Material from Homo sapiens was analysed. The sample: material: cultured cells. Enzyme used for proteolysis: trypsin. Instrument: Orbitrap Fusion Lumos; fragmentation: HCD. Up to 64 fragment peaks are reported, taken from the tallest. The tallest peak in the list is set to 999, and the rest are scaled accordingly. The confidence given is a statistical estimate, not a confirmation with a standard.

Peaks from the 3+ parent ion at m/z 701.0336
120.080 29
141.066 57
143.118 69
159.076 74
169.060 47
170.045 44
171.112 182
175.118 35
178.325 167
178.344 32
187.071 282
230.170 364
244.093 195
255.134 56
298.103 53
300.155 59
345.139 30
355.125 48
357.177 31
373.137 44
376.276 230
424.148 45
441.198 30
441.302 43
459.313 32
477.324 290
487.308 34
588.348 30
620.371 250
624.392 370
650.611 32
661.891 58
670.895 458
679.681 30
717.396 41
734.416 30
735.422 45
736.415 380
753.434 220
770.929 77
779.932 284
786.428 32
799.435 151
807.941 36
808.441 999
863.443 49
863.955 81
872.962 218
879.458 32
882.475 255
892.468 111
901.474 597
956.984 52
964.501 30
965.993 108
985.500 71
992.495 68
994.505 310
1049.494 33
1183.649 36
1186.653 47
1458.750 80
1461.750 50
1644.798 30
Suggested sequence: LGEGEGSMTK[TMT6plex]EEFTK[TMT6plex]
Probability correct: 0.99
Modified residues: a TMT 6/10/11-plex tag on K10 and a TMT 6/10/11-plex tag on K15 | Theoretical neutral mass: 2100.0815 Da | Error: -1.2 ppm | From protein: Sorting nexin-6 (SNX6, Q9UNH7) | Protein positions: 110-124 | Residues whose order the peaks leave open: none
Marked peaks: 808.44 y10(2+), 901.47 y12(2+), 670.90 y7(2+), 736.42 y8(2+), 624.39 y3, 230.17 tag ion, 994.51 y14(2+), 477.32 y2, 779.93 y9(2+), 187.07 int GE, 882.48 y5, 620.37 y6(2+), 376.28 y1, 753.43 y4, 872.96 y11(2+), 244.09 int GEG, 171.11 b2, 799.44 y10-18(2+), 892.47 y12-18(2+), 965.99 y13(2+), 863.96 y11-18(2+), 770.93 y9-18(2+), 159.08 int GE-28, 985.50 y14-18(2+), 143.12 a2, 300.16 b3, 661.89 y7-18(2+), 956.98 y13-18(2+), 169.06 int GE-18, 735.42 y4-18, 373.14 int GEGE, 717.40 int TK[TMT6plex]EE, 487.31 int K[TMT6plex]E, 459.31 y2-18, 357.18 b4, 120.08 F immonium